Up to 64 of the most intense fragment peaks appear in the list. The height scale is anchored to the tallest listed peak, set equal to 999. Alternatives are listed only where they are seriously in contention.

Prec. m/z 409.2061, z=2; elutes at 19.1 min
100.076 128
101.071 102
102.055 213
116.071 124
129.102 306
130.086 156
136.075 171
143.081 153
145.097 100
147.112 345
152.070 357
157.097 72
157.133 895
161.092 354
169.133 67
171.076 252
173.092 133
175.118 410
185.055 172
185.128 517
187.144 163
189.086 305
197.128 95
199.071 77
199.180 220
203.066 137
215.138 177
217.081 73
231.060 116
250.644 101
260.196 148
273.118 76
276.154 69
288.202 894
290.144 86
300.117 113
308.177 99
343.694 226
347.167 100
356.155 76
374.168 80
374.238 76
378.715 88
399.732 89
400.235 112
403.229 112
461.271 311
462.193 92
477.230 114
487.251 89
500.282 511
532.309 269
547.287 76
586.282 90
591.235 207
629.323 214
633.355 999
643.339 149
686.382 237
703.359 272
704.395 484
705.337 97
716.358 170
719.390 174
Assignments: 175.118 y1 +R, 288.202 y2 +L, 403.229 y3 +D, 500.282 y4 +P, 250.644 y4²⁺, 629.323 y5 +E, 716.358 y6 +S, 189.086 b2 +TS, 171.076 b2-H2O, 300.117 b3-H2O, 161.092 a2, 102.055 imm. E
Sequences that fit:
1) TSEPDLR	firm, 99%
Modifications: none | Theoretical neutral mass: 816.3977 Da | Precursor error: -0.1 ppm | Source protein: MI domain-containing protein (AXG93_960s1220, A0A176VG49) | Organism: Marchantia polymorpha | Observed mass: 816.398 Da
Likely interfering peptide: LATASNLK/2 at m/z 409.24, with 147.112 y1, 185.128 b2, 260.196 y2, 374.238 y3, 461.271 y4, 532.309 y5, 633.355 y6, 704.395 y7

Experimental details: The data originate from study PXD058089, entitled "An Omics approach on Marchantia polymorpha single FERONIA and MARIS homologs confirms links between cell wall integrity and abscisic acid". Source organism: Marchantia polymorpha. Conditions of this sample: run type: fraction series; material: thallus with rhizoids; pooled conditions: Tak-1, Tak-2, Mpfer-1, Mpmri-1; extract: strong cation exchange fractionation; fraction: SCX fraction 5. Proteins were proteolysed with trypsin. Instrument: Q Exactive Plus, HCD.